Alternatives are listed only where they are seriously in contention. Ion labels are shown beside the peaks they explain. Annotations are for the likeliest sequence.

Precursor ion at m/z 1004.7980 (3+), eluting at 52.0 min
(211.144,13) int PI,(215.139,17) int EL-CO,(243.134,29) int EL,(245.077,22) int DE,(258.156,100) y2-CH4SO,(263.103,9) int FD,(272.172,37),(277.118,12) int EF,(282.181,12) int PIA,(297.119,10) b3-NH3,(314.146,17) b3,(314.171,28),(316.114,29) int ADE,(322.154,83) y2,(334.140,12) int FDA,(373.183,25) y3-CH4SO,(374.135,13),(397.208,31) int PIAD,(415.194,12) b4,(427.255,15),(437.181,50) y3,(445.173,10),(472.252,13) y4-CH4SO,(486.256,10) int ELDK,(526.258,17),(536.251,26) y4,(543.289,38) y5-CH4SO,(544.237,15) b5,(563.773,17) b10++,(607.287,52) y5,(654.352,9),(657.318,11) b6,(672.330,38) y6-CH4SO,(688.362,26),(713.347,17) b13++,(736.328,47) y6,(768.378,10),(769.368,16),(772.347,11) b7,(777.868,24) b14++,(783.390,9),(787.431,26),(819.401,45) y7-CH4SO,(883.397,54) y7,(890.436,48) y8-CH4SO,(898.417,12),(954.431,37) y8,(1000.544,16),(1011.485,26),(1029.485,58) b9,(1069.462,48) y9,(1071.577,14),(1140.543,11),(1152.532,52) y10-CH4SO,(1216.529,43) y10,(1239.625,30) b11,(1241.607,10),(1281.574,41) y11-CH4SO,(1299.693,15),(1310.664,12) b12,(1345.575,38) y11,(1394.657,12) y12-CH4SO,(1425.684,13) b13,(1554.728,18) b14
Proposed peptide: ANQTELDKEPIADEIEFDAFEAVDM[Oxidation]R
Confidence in the match: confident, 99%
Mods: oxidation on M25 | Chemical formula: C129H198N32O49S | Calculated mass: 3011.3706 Da | Precursor mass error: +0.5 ppm | Intensity explained: 81% | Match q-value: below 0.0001 | Taxon: Aliivibrio salmonicida

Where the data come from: Species of origin: Aliivibrio salmonicida LFI1238. Sample conditions: strain: LFI1238; medium: minimal medium with 1% beta-chitin as sole carbon source; time: mid-exponential phase. Digestion was done with trypsin. The spectra come from Q Exactive, and fragmentation was by HCD.